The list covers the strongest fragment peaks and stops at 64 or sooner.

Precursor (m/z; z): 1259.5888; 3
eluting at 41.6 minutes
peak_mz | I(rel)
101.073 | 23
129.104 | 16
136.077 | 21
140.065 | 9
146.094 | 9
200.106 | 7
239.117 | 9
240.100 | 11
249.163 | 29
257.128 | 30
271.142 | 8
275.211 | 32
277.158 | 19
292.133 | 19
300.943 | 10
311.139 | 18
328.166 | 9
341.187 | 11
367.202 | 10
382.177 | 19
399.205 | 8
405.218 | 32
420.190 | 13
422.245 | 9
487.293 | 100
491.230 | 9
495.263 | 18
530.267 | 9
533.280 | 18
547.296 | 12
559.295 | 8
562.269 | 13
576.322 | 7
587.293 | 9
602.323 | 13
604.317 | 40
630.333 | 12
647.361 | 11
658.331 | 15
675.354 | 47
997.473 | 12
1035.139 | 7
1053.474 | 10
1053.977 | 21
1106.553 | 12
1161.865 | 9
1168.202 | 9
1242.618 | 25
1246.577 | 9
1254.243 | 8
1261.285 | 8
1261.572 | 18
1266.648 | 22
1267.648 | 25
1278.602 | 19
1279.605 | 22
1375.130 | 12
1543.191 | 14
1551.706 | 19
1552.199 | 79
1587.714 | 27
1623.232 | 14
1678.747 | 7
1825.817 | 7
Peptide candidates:
- LYQQAAPQEGAEGEAKPADDNTVDGDFEEVDPDKK - 0.90
Modifications: none | Monoisotopic mass: 3775.6973 Da | Mass error: +12.5 ppm | Share of listed intensity explained: 60% | Cleavages seen: 11 of 34
Fragment annotation: imm. Q (101.073) | y1-H2O (129.104) | imm. Y (136.077) | internal QA (200.106) | a2 (249.163) | internal QQ (257.128) | internal QAA (271.142) | y2 (275.211) | b2 (277.158) | internal YQ (292.133) | internal QQA (328.166) | internal PDK (341.187) | internal QQAA (399.205) | b3 (405.218) | internal YQQ (420.190) | y4 (487.293) | internal YQQA (491.230) | b4 (533.280) | a5 (576.322) | b5-NH3 (587.293) | y5 (602.323) | b5 (604.317) | a6 (647.361) | b6-NH3 (658.331) | b6 (675.354) | y19^2 (1053.474) | y19^2 M+1 (1053.977) | y9 (1106.553) | y11-NH3 (1261.572) | y11 (1278.602) | y11 M+1 (1279.605) | y29-NH3^2 (1543.191) | y29^2 (1551.706)

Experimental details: Experimental condition: material: bacterial cells; medium: meat simulation medium; time: exponential growth phase. Peptides were generated by digestion with trypsin. Acquisition details: instrument Q Exactive HF-X, fragmentation HCD.